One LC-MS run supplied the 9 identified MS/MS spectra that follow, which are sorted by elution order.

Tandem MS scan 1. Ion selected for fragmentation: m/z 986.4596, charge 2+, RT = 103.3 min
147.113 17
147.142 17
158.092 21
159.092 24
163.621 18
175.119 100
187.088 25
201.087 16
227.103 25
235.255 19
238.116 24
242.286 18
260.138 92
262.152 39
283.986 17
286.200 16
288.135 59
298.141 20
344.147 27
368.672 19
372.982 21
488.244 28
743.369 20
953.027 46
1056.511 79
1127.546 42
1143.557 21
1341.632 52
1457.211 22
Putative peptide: TWDDIDVAGGAAGGPTPESR - 90%
Peaks accounted for:
158.092,y1-NH3+
159.092,Imm-W
175.119,y1+
227.103,int(PE)
260.138,a2+
262.152,y2+
288.135,b2+
344.147,int(DDI)
488.244,y4+
743.369,y7+
1056.511,y12+
1127.546,y13+
1341.632,y15+

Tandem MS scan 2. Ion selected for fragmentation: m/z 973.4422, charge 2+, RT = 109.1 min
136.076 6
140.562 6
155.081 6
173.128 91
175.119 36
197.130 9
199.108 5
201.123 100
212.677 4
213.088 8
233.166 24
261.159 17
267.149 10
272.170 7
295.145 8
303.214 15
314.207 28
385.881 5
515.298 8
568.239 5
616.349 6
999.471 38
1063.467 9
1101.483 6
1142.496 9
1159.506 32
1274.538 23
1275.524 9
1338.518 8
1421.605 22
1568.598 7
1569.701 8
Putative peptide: TVLFFDC[Carbamidomethyl]PEEEM[Oxidation]EKR - 90%
Peaks accounted for:
173.128,a2+
175.119,y1+
201.123,b2+
233.166,int(LF-CO)
261.159,int(LF)
267.149,int(FF-CO)
295.145,int(FF)
303.214,y2+
314.207,b3+
999.471,y8-CH4SO+
1063.467,y8+
1159.506,y9-CH4SO+
1274.538,y10-CH4SO+
1338.518,y10+
1421.605,y11-CH4SO+

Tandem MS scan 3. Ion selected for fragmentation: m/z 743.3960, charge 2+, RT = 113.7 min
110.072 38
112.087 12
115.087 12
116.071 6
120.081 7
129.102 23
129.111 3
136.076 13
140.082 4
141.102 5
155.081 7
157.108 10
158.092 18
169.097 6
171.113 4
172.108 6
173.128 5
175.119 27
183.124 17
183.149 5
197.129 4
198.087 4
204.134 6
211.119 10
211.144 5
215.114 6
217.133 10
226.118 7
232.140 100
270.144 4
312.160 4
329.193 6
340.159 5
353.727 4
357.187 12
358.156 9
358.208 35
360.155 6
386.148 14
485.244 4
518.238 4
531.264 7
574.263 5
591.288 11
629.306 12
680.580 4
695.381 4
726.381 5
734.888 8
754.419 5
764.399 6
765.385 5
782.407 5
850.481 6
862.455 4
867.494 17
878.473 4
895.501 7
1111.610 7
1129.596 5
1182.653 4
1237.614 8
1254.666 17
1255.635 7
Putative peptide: RAEGPLASLPFDGR - 99%
Peaks accounted for:
112.087,Imm-R-NH3
120.081,Imm-F
129.111,a1+
155.081,int(GP)
157.108,y1-H2O+
158.092,y1-NH3+
175.119,y1+
183.149,int(PL-CO)
211.119,b2-NH3+
211.144,int(PL)
215.114,y2-NH3+
232.140,y2+
329.193,a3+
340.159,b3-NH3+
357.187,b3+
360.155,int(PFD)
574.263,y5-NH3+
591.288,y5+
695.381,b7+
734.888,prec-NH3++
754.419,a8+
764.399,b8-H2O+
765.385,b8-NH3+
782.407,b8+
878.473,b9-NH3+
895.501,b9+
1129.596,y11+
1237.614,b12-NH3+
1254.666,b12+

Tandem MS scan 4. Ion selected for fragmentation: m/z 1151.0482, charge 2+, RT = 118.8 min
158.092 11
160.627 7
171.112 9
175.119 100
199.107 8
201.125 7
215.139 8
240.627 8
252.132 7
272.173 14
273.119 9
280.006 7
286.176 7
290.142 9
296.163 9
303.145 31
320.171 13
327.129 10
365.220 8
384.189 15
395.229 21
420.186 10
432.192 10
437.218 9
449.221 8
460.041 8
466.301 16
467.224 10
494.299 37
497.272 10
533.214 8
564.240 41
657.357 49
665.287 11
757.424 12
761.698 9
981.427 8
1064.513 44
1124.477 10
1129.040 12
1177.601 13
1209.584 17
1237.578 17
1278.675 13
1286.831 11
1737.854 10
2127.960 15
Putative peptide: YREDETTQTLPTANIMFDR - 99%
Peaks accounted for:
158.092,y1-NH3+
171.112,int(PT-CO)
175.119,y1+
199.107,int(PT)
215.139,int(TL)
273.119,y2-NH3+
290.142,y2+
303.145,b2-NH3+
320.171,b2+
384.189,int(PTAN)
420.186,y3-NH3+
432.192,b3-NH3+
437.218,y3+
449.221,b3+
497.272,int(PTANI)
564.240,b4+
1064.513,y9+
1124.477,b9+
1177.601,y10+
1237.578,b10+
1278.675,y11+
1737.854,y15+

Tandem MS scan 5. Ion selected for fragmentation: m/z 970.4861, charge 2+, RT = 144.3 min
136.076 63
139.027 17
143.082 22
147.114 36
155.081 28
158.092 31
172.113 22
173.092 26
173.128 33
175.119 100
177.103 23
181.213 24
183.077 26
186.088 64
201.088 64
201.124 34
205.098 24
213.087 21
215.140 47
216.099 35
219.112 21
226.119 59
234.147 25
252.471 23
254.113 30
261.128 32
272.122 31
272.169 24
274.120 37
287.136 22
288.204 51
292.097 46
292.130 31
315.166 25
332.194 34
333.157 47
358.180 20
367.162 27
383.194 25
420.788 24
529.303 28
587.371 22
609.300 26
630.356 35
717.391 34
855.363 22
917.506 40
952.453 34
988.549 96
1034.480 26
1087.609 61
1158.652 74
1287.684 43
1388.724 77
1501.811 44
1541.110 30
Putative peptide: FGSM[Oxidation]LTEAVATVSGGVELR - 90%
Peaks accounted for:
155.081,int(AT-H2O)
158.092,y1-NH3+
173.092,int(AT)
173.128,int(TV-CO)
175.119,y1+
177.103,a2+
183.077,int(EA-H2O)
201.088,int(EA)
201.124,int(TV)
205.098,b2+
215.140,int(LT)
261.128,int(M[Oxidation]L)
274.120,b3-H2O+
288.204,y2+
292.097,int(GSM[Oxidation])
292.130,b3+
630.356,y6+
717.391,y7+
917.506,y9+
952.453,b9+
988.549,y10+
1087.609,y11+
1158.652,y12+
1287.684,y13+
1388.724,y14+
1501.811,y15+

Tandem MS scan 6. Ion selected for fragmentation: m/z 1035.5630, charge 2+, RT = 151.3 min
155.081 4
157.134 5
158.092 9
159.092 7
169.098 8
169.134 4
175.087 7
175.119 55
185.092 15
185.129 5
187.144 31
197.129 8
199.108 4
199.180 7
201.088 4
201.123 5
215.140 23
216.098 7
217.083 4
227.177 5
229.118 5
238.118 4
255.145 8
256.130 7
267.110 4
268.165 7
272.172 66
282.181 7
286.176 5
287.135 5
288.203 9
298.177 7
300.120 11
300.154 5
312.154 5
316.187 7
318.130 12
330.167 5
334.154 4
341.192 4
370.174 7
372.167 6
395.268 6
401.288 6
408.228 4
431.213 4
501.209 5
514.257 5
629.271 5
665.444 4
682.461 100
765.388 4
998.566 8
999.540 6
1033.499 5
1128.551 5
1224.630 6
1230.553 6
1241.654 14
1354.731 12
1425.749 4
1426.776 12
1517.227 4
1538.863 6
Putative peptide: TLTTDLALNESNDPALLLR - 99%
Peaks accounted for:
157.134,int(LA-CO)
158.092,y1-NH3+
169.098,int(PA)
175.119,y1+
185.129,int(LA)
187.144,a2+
197.129,b2-H2O+
199.180,int(LL-CO)
201.123,int(DL-CO)
215.140,b2+
217.083,int(TD)
227.177,int(LL)
229.118,int(DL)
282.181,int(PAL)
288.203,y2+
298.177,b3-H2O+
300.120,int(TTD-H2O)
300.154,int(DLA)
312.154,int(TDL-H2O)
316.187,b3+
318.130,int(TTD)
330.167,int(TDL)
395.268,int(PALL)
401.288,y3+
431.213,int(LTTD)
514.257,b5-H2O+
682.461,y6+
998.566,y9+
1224.630,y11-NH3+
1241.654,y11+
1354.731,y12+
1538.863,y14+

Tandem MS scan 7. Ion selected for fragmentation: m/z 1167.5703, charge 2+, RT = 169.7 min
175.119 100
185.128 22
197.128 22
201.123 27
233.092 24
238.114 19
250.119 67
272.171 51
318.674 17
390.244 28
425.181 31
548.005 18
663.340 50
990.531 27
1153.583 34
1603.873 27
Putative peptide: NYFDQTDALIYVIDSADSKR - 90%
Peaks accounted for:
175.119,y1+
185.128,int(AL)
250.119,a2+
390.244,y3+
425.181,b3+
663.340,y6+
990.531,y9+
1153.583,y10+

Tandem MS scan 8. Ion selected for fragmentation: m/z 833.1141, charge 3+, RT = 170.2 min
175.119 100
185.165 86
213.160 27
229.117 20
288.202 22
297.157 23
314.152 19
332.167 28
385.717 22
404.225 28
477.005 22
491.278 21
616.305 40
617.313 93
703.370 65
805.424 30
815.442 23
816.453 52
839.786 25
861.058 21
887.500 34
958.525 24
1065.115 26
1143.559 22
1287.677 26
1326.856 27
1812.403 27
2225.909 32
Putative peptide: VLTESQFHGLVEGAAAALTQGELR - 90%
Peaks accounted for:
175.119,y1+
185.165,a2+
213.160,b2+
229.117,int(VE)
288.202,y2+
703.370,y6+
805.424,b7+
816.453,y7+
887.500,y8+
958.525,y9+

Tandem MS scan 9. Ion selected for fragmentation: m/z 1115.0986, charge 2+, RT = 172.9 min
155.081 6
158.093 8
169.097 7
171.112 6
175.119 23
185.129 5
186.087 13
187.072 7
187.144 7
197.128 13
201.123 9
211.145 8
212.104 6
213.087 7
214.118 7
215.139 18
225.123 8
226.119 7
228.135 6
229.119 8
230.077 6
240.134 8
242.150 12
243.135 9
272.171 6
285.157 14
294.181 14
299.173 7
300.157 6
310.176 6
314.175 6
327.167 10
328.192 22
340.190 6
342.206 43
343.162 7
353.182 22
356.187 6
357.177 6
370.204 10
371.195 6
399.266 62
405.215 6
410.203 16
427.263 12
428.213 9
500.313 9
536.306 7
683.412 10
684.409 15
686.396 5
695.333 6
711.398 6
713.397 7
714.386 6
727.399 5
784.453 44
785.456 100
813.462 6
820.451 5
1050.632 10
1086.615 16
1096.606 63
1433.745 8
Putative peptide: ELQGVIDNLQADLANVLEFK - 90%
Peaks accounted for:
215.139,a2+
225.123,b2-H2O+
243.135,b2+
294.181,y2+
353.182,b3-H2O+
371.195,b3+
405.215,y3-H2O+
410.203,b4-H2O+
428.213,b4+
536.306,y4+
820.451,y7+

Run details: The biological source of the sample is Chlamydomonas reinhardtii. The sample: strain: M32; genotype: wild type; material: isolated cilia. Proteolysis was carried out with trypsin. Data were collected with HCD fragmentation on Q Exactive HF.